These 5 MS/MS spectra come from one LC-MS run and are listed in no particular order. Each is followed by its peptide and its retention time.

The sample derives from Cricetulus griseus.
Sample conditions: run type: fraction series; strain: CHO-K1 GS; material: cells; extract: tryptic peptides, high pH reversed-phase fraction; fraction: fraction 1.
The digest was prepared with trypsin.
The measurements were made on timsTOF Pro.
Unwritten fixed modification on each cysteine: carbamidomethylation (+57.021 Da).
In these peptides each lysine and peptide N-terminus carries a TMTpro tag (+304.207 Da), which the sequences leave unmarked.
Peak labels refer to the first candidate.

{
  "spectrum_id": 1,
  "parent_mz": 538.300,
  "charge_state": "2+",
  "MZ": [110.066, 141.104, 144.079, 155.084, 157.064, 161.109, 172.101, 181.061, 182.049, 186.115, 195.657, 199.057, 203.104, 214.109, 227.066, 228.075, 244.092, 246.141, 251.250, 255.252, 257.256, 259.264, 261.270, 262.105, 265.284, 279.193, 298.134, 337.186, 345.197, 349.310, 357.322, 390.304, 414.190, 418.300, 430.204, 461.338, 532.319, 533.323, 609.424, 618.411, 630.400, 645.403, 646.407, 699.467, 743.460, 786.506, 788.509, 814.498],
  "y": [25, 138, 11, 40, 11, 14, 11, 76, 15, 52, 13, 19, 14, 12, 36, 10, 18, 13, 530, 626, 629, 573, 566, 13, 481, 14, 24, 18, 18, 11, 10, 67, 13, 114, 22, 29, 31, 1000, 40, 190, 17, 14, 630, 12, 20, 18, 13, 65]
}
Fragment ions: 244.09 y2-H2O | 262.11 y2 | 390.30 a1 | 418.30 b1 | 533.32 b2 | 618.41 a3 | 646.41 b3 | 743.46 b4 | 786.51 a5 | 814.50 b5
Possible identities:
* IDLPAEN - strong, 90%
Recorded at 100.7 min

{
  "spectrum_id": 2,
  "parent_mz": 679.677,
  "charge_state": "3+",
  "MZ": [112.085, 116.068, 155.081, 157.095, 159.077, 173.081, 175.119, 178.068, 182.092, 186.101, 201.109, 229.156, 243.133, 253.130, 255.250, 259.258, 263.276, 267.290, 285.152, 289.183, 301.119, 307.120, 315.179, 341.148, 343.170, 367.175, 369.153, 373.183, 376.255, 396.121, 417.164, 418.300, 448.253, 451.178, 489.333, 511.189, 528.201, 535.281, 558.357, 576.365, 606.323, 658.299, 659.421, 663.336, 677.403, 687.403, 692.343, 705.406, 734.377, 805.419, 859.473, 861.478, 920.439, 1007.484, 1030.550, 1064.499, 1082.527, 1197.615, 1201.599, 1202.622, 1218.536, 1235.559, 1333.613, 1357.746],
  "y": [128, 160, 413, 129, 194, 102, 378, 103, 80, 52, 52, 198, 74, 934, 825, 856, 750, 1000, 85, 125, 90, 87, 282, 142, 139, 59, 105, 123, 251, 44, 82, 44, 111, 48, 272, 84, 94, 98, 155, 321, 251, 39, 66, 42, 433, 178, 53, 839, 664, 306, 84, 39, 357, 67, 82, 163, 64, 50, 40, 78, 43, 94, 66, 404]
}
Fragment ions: 175.12 y1 | 376.26 b1 | 448.25 y4 | 489.33 b2 | 528.20 int. PGNGSD | 535.28 y5 | 558.36 b3-H2O | 576.37 b3 | 606.32 y6 | 658.30 y15-NH3^2 | 687.40 b4-H2O | 705.41 b4 | 734.38 y8 | 805.42 y9 | 859.47 b6 | 920.44 y10 | 1007.48 y11 | 1030.55 b8 | 1064.50 y12 | 1218.54 y14-NH3 | 1235.56 y14
Possible identities:
* ALSEPGNGSDAGAASTTAR - very strong, 99%
Recorded at 61.0 min

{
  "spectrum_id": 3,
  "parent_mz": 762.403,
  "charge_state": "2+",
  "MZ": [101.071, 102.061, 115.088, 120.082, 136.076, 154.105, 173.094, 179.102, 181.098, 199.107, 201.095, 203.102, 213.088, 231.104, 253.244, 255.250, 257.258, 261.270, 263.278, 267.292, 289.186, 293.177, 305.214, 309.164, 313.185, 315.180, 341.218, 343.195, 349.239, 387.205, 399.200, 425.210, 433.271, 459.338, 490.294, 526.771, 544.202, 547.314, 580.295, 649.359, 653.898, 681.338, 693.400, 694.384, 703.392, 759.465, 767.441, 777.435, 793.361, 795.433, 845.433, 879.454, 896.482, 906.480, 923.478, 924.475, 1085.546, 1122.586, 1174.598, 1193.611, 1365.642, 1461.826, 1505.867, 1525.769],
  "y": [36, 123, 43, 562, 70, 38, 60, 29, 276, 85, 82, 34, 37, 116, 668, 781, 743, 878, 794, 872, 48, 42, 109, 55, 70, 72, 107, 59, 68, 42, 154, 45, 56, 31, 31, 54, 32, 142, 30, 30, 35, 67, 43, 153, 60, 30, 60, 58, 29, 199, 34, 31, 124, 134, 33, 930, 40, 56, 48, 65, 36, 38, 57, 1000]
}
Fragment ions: 101.07 immonium Q | 120.08 immonium F | 305.21 tag ion | 313.19 y3-H2O | 433.27 b1 | 547.31 b2 | 694.38 b3 | 767.44 a4 | 795.43 b4 | 896.48 a5 | 924.48 b5 | 1122.59 b7 | 1193.61 b8
Possible identities:
* QNFTEPTAIQA - very strong, 98%
Recorded at 100.8 min

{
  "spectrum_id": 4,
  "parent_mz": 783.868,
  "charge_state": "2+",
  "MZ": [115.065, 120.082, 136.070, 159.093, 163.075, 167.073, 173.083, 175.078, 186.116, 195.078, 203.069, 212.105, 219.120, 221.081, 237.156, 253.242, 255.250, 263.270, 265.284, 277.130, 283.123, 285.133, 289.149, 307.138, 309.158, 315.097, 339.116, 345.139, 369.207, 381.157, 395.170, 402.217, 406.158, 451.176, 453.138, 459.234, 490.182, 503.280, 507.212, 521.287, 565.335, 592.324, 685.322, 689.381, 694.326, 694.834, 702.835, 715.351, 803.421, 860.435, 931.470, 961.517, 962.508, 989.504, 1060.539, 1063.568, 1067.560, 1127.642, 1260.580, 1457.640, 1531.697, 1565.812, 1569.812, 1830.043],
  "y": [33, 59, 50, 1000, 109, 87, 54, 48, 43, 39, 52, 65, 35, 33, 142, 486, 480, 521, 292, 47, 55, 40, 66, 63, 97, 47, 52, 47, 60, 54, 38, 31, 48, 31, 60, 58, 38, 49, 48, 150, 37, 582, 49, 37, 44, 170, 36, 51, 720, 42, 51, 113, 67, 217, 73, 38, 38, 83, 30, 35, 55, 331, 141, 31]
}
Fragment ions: 159.09 immonium W | 345.14 int. TQD | 406.16 y4 | 490.18 y5-NH3 | 503.28 b2-H2O | 507.21 y5 | 521.29 b2 | 592.32 b3 | 689.38 b4 | 803.42 b5 | 989.50 b6 | 1060.54 b7
Possible identities:
* SEAPNWATQDSG - very strong, 99%
Recorded at 80.7 min

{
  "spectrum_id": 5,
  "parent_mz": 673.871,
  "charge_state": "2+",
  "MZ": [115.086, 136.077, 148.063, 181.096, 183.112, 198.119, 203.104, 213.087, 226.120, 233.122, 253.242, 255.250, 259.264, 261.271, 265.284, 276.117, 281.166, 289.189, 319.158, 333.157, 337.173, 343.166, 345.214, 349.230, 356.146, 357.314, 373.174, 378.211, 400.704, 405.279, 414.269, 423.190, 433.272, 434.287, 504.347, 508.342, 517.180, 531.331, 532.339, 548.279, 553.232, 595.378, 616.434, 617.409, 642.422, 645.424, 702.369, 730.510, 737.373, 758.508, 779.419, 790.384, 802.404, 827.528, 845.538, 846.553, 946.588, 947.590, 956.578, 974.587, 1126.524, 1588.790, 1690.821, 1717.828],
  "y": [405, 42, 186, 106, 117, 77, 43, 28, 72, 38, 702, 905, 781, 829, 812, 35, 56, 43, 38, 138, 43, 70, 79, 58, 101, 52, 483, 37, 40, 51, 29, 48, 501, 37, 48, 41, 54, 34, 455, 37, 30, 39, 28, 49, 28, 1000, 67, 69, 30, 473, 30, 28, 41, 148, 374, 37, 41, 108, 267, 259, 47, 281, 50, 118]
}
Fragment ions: 148.06 y1 | 276.12 y2 | 356.15 y3-NH3 | 373.17 y3 | 405.28 a1 | 433.27 b1 | 504.35 a2 | 532.34 b2 | 645.42 b3 | 730.51 a4 | 758.51 b4 | 827.53 b5-H2O | 845.54 b5 | 946.59 a6 | 956.58 b6-H2O | 974.59 b6
Possible identities:
* QVLLSEPQE - strong, 90%
Recorded at 100.1 min